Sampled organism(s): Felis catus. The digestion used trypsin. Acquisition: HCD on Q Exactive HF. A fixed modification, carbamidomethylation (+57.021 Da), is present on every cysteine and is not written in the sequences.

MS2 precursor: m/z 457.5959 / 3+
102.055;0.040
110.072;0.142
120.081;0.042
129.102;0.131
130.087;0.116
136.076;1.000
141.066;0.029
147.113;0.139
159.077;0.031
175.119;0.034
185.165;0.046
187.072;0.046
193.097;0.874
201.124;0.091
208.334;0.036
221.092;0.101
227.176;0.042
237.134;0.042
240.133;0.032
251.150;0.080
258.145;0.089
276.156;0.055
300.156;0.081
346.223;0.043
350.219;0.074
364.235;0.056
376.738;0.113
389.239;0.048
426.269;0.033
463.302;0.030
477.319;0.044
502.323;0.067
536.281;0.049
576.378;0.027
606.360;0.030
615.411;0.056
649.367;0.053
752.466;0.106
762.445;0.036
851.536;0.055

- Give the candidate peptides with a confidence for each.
  1) GYADIVHLLLEK - 99%

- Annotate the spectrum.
  102.06: immonium E; 110.07: immonium H; 129.10: y1-18; 130.09: y1-17; 136.08: immonium Y; 147.11: y1; 159.08: internal AD-28; 187.07: internal AD; 193.10: a2; 221.09: b2; 227.18: internal LL; 237.13: internal VH; 251.15: internal HL; 258.15: y2-18; 276.16: y2; 300.16: internal ADI; 350.22: internal IVH; 364.24: internal HLL; 376.74: y6^2; 389.24: y3; 426.27: y7^2; 463.30: internal IVHL; 477.32: internal HLLL; 502.32: y4; 615.41: y5; 752.47: y6; 851.54: y7